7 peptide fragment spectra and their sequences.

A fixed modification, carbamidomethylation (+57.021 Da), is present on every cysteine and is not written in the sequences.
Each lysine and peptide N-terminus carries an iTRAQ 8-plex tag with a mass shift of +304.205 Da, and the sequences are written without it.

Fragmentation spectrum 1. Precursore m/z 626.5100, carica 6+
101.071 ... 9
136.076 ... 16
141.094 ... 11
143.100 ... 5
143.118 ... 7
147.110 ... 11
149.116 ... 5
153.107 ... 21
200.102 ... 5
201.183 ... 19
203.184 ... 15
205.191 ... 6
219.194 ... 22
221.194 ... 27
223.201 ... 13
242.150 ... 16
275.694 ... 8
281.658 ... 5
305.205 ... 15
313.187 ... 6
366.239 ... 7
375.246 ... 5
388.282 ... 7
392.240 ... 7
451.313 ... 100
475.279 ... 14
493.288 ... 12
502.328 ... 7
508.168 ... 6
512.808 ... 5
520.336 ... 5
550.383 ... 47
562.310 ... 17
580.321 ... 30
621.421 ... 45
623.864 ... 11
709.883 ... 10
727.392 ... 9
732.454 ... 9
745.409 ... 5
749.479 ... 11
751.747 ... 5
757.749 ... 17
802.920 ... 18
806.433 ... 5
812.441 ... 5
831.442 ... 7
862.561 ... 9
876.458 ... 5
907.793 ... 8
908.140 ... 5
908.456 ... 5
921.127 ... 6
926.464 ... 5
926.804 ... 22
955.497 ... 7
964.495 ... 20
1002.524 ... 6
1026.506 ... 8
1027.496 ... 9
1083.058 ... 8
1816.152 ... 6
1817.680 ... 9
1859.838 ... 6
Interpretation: STSFSKGDADFSKYGDDGILQAVK via the M+1 peak (secure, 99%)
Molecular formula: C139[13C]28H266N40[15N]4O52
Precursor neutral mass: 3753.016 Da (M+1 peak)
Residues the ladder does not order: S5-K6, G7-D8, S12-K13, Y14-D17
Identified fragments:
451.313,y1+
550.383,y2+
275.694,y2++
621.421,y3+
749.479,y4+
375.246,y4++
862.561,y5+
392.240,b1+
493.288,b2+
580.321,b3+
727.392,b4+
623.864,b6++
709.883,b8++
745.409,b9++
802.920,b10++
876.458,b11++
757.749,b13+++
907.793,b17+++
926.804,b18+++
964.495,b19+++
732.454,y4-NH3+
475.279,b2-H2O+
562.310,b3-H2O+
200.102,int(QA)
242.150,int(LQ)
313.187,int(LQA)
502.328,int(SK-H2O)
520.336,int(SK)
101.071,imm Q
136.076,imm Y
908.140,b17+++ 13C

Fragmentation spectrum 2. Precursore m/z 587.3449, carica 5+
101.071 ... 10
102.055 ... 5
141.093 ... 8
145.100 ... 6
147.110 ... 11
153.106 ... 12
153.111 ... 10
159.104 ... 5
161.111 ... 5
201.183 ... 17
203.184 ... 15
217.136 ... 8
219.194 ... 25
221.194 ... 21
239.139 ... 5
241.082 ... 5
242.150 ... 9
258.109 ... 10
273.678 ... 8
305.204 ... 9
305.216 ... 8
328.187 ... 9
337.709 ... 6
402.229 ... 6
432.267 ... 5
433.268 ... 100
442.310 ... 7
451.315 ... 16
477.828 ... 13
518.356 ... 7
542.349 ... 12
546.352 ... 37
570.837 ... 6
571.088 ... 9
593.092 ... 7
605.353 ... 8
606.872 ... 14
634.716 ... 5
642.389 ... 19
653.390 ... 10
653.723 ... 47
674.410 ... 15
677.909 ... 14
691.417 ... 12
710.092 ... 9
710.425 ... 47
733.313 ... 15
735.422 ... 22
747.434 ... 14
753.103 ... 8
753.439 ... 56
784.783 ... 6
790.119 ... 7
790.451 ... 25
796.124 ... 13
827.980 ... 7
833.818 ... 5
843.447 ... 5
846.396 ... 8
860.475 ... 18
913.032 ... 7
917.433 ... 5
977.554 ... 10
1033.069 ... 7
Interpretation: QIQEGLGKDAAEEAKK via the M+1 peak (secure, 99%)
Molecular formula: C100[13C]28H219N33[15N]4O39
Precursor neutral mass: 2931.688 Da (M+1 peak)
Residues the ladder does not order: none
Identified fragments:
451.315,y1+
442.310,y2++
477.828,y3++
542.349,y4++
606.872,y5++
642.389,y6++
677.909,y7++
735.422,y8++
634.716,y9+++
653.723,y10+++
691.417,y11+++
710.425,y12+++
753.439,y13+++
796.124,y14+++
833.818,y15+++
433.268,b1+
546.352,b2+
674.410,b3+
860.475,b5+
843.447,b5-NH3+
518.356,a2+
242.150,int(IQ)
258.109,int(QE)
605.353,int(GKD)
101.071,imm Q
102.055,imm E
305.216,cleaved tag

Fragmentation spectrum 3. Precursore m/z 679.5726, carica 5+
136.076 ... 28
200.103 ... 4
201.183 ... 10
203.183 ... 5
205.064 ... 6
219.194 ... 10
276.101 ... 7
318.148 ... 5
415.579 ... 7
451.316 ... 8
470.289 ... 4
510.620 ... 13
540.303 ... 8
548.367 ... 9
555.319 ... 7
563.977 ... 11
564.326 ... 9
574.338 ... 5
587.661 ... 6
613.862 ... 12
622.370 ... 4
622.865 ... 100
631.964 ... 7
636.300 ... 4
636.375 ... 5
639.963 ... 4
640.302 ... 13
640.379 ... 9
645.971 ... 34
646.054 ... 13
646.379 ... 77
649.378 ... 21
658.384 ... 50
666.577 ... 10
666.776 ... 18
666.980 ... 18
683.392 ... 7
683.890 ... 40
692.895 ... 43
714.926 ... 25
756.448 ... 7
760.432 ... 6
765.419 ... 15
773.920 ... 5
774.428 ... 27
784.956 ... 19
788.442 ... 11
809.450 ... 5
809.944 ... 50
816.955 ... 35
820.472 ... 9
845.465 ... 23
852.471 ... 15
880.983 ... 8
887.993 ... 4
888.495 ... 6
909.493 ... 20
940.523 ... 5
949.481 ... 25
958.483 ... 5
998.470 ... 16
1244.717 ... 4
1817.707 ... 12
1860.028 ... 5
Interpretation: SKDSTVASYAAAGM[Oxidation]LAPNSERLPK via the M+1 peak (secure, 99%)
Molecular formula: C126[13C]21H246N39[15N]3O46S
Precursor neutral mass: 3392.827 Da (M+1 peak)
Residues the ladder does not order: S1-D3, S4-T5, N18-L22
Identified fragments:
451.316,y1+
548.367,y2+
574.338,y7++
1244.717,y8+
622.865,y8++
415.579,y8+++
658.384,y9++
714.926,y10++
788.442,y11++
816.955,y12++
852.471,y13++
887.993,y14++
470.289,b3++
564.326,b5++
613.862,b6++
649.378,b7++
692.895,b8++
774.428,b9++
809.944,b10++
845.465,b11++
880.983,b12++
909.493,b13++
756.448,y11-CH4SO++
784.956,y12-CH4SO++
820.472,y13-CH4SO++
555.319,b5-H2O++
640.379,b7-H2O++
683.890,b8-H2O++
765.419,b9-H2O++
666.577,p-CH4SO^5
200.103,int(AAG)
205.064,int(GM[Oxidation])
276.101,int(AGM[Oxidation])
318.148,int(GM[Oxidation]L)
136.076,imm Y
666.776,p-CH4SO^5 13C
666.980,p-CH4SO^5 13C2
888.495,y14++ 13C

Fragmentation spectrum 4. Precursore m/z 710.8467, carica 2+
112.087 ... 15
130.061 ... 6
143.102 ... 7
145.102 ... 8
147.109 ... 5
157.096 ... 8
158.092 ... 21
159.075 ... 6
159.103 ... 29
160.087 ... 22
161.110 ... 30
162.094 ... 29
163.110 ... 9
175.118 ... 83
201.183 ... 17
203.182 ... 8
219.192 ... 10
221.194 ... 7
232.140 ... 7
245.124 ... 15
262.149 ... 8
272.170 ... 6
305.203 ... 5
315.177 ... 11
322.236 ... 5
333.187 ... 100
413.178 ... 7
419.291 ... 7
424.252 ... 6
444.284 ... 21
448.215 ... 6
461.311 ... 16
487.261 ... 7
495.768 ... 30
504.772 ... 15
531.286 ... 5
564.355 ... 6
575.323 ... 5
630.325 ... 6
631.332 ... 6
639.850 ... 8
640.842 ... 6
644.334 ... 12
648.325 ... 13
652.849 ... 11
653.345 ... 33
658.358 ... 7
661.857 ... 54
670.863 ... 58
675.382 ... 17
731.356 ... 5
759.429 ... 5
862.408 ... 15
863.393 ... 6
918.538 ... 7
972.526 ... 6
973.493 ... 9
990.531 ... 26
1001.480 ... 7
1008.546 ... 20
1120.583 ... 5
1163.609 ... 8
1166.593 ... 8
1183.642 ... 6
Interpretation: RMT[Phospho]TVDASR (probable, 90%); RMTT[Phospho]VDASR (outside chance, 10%)
The site of the modification is ambiguous.
Molecular formula: C47[13C]7H98N18[15N]O21PS
Precursor neutral mass: 1419.679 Da
Residues the ladder does not order: M2-T3, T4-V5
Identified fragments (best match):
175.118,y1+
262.149,y2+
333.187,y3+
448.215,y4+
648.325,y6+
461.311,b1+
973.493,b5+
158.092,y1-NH3+
245.124,y2-NH3+
315.177,y3-H2O+
630.325,y6-H2O+
731.356,y7-H3PO4+
862.408,y8-H3PO4+
575.323,b2-NH3+
675.382,b3-H3PO4+
990.531,b6-H3PO4+
495.768,b6-H3PO4++
531.286,b7-H3PO4++
564.355,a2+
661.857,p-H3PO4++
159.075,int(AS)
112.087,imm R-NH3

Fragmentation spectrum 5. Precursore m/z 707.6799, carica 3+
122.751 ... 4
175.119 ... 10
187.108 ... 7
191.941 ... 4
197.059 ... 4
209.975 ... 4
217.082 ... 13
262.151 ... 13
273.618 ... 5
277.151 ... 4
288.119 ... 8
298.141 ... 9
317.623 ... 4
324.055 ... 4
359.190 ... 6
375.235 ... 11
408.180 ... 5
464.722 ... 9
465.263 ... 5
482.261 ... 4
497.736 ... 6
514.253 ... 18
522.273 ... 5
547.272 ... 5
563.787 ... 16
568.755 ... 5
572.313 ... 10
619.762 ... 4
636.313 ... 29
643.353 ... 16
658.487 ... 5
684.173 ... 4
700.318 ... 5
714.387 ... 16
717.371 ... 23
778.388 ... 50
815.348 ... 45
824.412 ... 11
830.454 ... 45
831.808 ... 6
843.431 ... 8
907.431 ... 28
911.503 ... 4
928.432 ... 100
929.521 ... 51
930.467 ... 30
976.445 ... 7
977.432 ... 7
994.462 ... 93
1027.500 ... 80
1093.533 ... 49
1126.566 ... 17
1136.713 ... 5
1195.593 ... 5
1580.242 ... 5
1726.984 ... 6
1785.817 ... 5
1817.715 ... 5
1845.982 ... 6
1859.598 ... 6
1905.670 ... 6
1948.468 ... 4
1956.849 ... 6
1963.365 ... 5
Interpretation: S[Phospho]LDDLVVSEAANM[Oxidation]LSR via the M+1 peak (secure, 99%)
Molecular formula: C78[13C]7H147N23[15N]O34PS
Precursor neutral mass: 2120.018 Da (M+1 peak)
Residues the ladder does not order: S1-D3
Identified fragments:
175.119,y1+
262.151,y2+
375.235,y3+
522.273,y4+
636.313,y5+
778.388,y7+
907.431,y8+
994.462,y9+
497.736,y9++
1093.533,y10+
547.272,y10++
700.318,b3+
815.348,b4+
928.432,b5+
1027.500,b6+
1126.566,b7+
572.313,y5-CH4SO+
643.353,y6-CH4SO+
714.387,y7-CH4SO+
843.431,y8-CH4SO+
930.467,y9-CH4SO+
976.445,y9-H2O+
977.432,y9-NH3+
717.371,b4-H3PO4+
830.454,b5-H3PO4+
929.521,b6-H3PO4+
1195.593,b8-H2O+
187.108,int(VS)
217.082,int(SE)
288.119,int(SEA)

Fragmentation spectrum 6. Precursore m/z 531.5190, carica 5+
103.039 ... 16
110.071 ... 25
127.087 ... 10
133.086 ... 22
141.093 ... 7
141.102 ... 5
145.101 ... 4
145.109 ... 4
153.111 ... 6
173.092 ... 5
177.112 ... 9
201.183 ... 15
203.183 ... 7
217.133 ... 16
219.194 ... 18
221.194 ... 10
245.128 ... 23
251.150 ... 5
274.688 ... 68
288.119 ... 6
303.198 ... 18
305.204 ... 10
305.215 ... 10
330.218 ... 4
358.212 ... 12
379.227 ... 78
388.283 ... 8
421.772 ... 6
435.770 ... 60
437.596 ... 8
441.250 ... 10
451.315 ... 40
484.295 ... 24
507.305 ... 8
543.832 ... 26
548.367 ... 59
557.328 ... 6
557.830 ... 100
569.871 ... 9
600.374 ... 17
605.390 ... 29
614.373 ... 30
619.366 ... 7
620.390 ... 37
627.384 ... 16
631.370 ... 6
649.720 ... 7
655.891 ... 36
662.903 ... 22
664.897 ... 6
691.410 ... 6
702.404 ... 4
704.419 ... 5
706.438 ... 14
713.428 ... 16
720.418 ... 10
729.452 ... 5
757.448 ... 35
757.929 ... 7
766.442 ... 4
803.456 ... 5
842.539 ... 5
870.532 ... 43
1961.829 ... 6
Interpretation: TTIHLPFITADKTGPK via the M+1 peak (secure, 99%)
Molecular formula: C101[13C]21H202N29[15N]3O32
Precursor neutral mass: 2652.559 Da (M+1 peak)
Residues the ladder does not order: T1-T2
Identified fragments:
451.315,y1+
548.367,y2+
274.688,y2++
605.390,y3+
303.198,y3++
706.438,y4+
569.871,y5++
627.384,y6++
662.903,y7++
713.428,y8++
507.305,b2+
620.390,b3+
757.448,b4+
379.227,b4++
870.532,b5+
435.770,b5++
484.295,b6++
557.830,b7++
614.373,b8++
664.897,b9++
757.929,b11++
649.720,b12+++
702.404,b14+++
704.419,y8-H2O++
655.891,b9-H2O++
691.410,b10-H2O++
729.452,a4+
842.539,a5+
173.092,int(TA)
217.133,int(PF-CO)
245.128,int(PF)
251.150,int(IH)
288.119,int(TAD)
358.212,int(LPF)
619.366,int(ADK)
720.418,int(TADK)
110.071,imm H
305.215,cleaved tag

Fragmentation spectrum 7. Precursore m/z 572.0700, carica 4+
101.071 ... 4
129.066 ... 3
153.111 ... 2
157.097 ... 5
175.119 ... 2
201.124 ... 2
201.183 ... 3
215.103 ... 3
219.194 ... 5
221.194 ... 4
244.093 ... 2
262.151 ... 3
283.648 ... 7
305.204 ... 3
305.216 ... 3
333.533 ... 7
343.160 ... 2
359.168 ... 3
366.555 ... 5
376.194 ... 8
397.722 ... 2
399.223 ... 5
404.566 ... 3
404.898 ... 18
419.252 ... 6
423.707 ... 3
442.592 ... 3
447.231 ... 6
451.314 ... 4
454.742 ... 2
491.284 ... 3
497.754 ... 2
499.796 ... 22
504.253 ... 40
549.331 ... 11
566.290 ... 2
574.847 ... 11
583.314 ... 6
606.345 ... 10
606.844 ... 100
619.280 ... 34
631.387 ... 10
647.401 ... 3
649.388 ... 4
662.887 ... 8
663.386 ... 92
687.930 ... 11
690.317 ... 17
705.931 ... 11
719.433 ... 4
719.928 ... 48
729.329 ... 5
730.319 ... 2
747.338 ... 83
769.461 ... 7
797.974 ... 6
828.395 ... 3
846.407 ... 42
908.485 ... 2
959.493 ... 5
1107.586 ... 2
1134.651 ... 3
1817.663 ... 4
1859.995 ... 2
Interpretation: NM[Oxidation]KVDLIVGADGANSR via the M+1 peak (secure, 99%)
Molecular formula: C82[13C]14H166N28[15N]2O31S
Precursor neutral mass: 2284.251 Da (M+1 peak)
Residues the ladder does not order: none
Identified fragments:
175.119,y1+
262.151,y2+
376.194,y3+
447.231,y4+
504.253,y5+
619.280,y6+
690.317,y7+
747.338,y8+
846.407,y9+
423.707,y9++
959.493,y10+
419.252,b1+
566.290,b2+
499.796,b3++
549.331,b4++
606.844,b5++
663.386,b6++
719.928,b7++
769.461,b8++
797.974,b9++
359.168,y3-NH3+
729.329,y8-H2O+
730.319,y8-NH3+
828.395,y9-H2O+
491.284,b3-NH3++
101.071,int(GA-CO)
129.066,int(GA)
157.097,int(VG)
215.103,int(VD)
244.093,int(GAD)
343.160,int(VGAD)
647.401,int(KVD)
305.216,cleaved tag

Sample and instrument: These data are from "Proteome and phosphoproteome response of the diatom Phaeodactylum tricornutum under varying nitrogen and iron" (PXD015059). This sample is of Phaeodactylum tricornutum origin. The instrument was LTQ Orbitrap Velos.